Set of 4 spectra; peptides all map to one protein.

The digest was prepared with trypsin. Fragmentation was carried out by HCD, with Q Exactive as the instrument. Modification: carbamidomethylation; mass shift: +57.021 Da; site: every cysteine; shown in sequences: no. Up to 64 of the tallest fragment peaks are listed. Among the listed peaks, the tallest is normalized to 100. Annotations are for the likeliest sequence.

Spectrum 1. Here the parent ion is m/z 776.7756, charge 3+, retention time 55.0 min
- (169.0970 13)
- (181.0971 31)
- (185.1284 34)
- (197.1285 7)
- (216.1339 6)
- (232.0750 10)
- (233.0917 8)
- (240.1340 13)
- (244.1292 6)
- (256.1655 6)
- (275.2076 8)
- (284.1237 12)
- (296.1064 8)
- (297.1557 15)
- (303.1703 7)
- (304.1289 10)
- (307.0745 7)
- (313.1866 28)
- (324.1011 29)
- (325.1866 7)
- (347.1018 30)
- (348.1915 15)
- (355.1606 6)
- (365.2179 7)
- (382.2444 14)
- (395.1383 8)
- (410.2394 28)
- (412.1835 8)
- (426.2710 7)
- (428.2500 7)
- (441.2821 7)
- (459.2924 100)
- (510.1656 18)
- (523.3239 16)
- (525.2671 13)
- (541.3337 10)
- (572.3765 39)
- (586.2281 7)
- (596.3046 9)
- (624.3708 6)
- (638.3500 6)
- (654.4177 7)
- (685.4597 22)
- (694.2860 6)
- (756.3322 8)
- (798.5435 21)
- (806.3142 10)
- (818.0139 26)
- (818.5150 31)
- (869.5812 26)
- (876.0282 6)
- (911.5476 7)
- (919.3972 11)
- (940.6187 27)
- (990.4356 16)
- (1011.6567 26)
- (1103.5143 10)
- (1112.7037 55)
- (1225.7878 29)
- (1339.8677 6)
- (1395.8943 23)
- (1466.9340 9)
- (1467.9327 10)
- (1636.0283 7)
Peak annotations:
  169.0970 internal-PA
  185.1284 b2
  216.1339 internal-SK
  232.0750 internal-CA
  240.1340 internal-PAA
  244.1292 internal-TAA
  256.1655 internal-AAL
  275.2076 y2
  284.1237 internal-ADP
  296.1064 internal-YC-CO
  297.1557 internal-PAAG
  313.1866 internal-PSK
  324.1011 internal-YC
  347.1018 internal-CAD
  348.1915 b3
  355.1606 internal-ADPA
  395.1383 internal-YCA
  410.2394 internal-PAAGL
  426.2710 internal-LPSK
  441.2821 y4-H2O
  459.2924 y4
  510.1656 internal-YCAD
  523.3239 internal-PAAGLI
  572.3765 y5
  685.4597 y6
  694.2860 b6
  798.5435 y7
  818.0139 y17²⁺
  818.5150 y17²⁺ iso1
  869.5812 y8
  940.6187 y9
  990.4356 b10
  1011.6567 y10
  1103.5143 b11
  1112.7037 y11
  1225.7878 y12
  1395.8943 y14
  1466.9340 y15
  1467.9327 y15 iso1
Peptide matches:
1. ALYCADPAAGLITAAALILPSKK | very strong

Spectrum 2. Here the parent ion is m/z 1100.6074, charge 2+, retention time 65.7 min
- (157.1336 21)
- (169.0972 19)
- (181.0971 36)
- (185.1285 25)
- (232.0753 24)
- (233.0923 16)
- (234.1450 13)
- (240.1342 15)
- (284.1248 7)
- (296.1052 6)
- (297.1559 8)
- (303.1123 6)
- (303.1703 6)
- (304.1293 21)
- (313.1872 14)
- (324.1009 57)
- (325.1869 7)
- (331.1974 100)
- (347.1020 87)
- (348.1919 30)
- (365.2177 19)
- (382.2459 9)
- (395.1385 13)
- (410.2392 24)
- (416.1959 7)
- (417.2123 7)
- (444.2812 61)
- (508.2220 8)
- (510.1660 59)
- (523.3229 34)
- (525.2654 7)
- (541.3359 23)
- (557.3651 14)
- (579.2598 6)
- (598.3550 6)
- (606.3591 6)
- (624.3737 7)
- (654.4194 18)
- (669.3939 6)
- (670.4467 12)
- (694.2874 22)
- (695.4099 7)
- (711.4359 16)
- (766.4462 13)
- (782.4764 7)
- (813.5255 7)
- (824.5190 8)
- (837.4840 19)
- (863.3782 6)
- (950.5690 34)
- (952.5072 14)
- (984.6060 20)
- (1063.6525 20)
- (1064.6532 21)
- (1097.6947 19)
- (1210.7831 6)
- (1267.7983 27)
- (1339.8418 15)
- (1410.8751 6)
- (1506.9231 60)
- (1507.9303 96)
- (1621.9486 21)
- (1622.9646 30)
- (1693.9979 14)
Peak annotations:
  157.1336 a2
  185.1285 b2
  234.1450 y2
  240.1342 internal-PAA
  284.1248 internal-ADP
  297.1559 internal-PAAG
  313.1872 y3-H2O
  331.1974 y3
  347.1020 internal-CAD
  348.1919 b3
  395.1385 internal-YCA
  410.2392 internal-PAAGL
  444.2812 y4
  508.2220 b4
  510.1660 internal-YCAD
  523.3229 internal-PAAGLI
  557.3651 y5
  579.2598 b5
  670.4467 y6
  694.2874 b6
  984.6060 y10
  1097.6947 y11
  1210.7831 y12
  1267.7983 y13
  1506.9231 y16
  1507.9303 y16 iso1
  1621.9486 y17
  1622.9646 y17 iso1
Peptide matches:
1. ALYCADPAAGLITAAALILPSK | very strong

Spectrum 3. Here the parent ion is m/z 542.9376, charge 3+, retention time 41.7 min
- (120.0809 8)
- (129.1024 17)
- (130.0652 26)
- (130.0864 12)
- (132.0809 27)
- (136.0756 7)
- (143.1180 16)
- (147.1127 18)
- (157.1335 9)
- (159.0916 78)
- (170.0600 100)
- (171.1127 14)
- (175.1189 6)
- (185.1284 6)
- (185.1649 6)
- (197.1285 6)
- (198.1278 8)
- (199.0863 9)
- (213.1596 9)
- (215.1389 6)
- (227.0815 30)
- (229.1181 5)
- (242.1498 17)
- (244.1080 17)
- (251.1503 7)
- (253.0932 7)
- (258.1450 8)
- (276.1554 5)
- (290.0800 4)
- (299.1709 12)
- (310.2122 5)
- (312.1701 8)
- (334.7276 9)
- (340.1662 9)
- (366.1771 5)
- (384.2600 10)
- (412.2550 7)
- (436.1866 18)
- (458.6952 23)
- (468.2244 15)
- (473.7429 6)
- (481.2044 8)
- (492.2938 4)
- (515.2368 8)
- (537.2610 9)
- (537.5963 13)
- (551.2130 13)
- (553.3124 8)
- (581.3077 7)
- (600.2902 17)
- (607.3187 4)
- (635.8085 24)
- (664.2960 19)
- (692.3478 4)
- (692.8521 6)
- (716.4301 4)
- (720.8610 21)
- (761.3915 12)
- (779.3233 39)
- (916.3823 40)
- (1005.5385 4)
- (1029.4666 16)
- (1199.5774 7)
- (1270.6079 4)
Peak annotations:
  129.1024 y1-H2O
  130.0864 y1-NH3
  143.1180 internal-GL-CO
  147.1127 y1
  157.1335 internal-LA-CO
  159.0916 immonium W
  171.1127 internal-GL
  185.1284 internal-LA
  229.1181 internal-DI
  242.1498 internal-GLA
  244.1080 b2
  251.1503 internal-LH
  253.0932 internal-HD
  258.1450 y2-H2O
  276.1554 y2
  290.0800 internal-CE
  299.1709 internal-GLAG
  366.1771 internal-LHD
  436.1866 y3
  458.6952 y7²⁺
  481.2044 internal-HDID
  515.2368 y8²⁺
  537.2610 precursor-NH3³⁺
  537.5963 precursor-NH3³⁺ iso1
  551.2130 y4
  600.2902 y10²⁺
  635.8085 y11²⁺
  664.2960 y5
  692.3478 y12²⁺
  692.8521 y12²⁺ iso1
  720.8610 y13²⁺
  779.3233 y6
  916.3823 y7
  1029.4666 y8
  1199.5774 y10
  1270.6079 y11
Peptide matches:
1. WGLAGLLHDIDCEK | very strong

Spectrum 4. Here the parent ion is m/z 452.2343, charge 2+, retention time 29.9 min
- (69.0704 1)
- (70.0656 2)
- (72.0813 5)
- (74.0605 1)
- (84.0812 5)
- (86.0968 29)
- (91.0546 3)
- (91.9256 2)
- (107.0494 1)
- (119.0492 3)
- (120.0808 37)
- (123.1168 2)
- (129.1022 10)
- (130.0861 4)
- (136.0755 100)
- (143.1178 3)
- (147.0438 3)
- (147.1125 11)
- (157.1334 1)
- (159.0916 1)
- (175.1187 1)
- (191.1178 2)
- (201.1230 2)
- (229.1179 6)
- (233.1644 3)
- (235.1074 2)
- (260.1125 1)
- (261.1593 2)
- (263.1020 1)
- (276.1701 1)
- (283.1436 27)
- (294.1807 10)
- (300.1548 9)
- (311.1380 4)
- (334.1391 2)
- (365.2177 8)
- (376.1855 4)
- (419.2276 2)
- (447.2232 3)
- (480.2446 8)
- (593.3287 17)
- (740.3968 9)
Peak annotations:
  84.0812 immonium K-NH3
  86.0968 immonium L/I
  120.0808 immonium F
  129.1022 y1-H2O
  130.0861 y1-NH3
  136.0755 immonium Y
  147.1125 y1
  201.1230 a2
  229.1179 b2
  276.1701 y2-H2O
  283.1436 internal-FY-CO
  294.1807 y2
  300.1548 b3
  311.1380 internal-FY
  419.2276 a4
  447.2232 b4
Peptide matches:
1. DLAFYFK | strong

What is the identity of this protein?
Metal dependent phosphohydrolase (Cthe_0145, A3DBQ7, Acetivibrio thermocellus).

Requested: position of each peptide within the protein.
DLAFYFK (32-38), WGLAGLLHDIDCEK (44-57), ALYCADPAAGLITAAALILPSK (104-125), ALYCADPAAGLITAAALILPSKK (104-126).

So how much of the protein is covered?
Out of 183 residues, 44; that is 24%.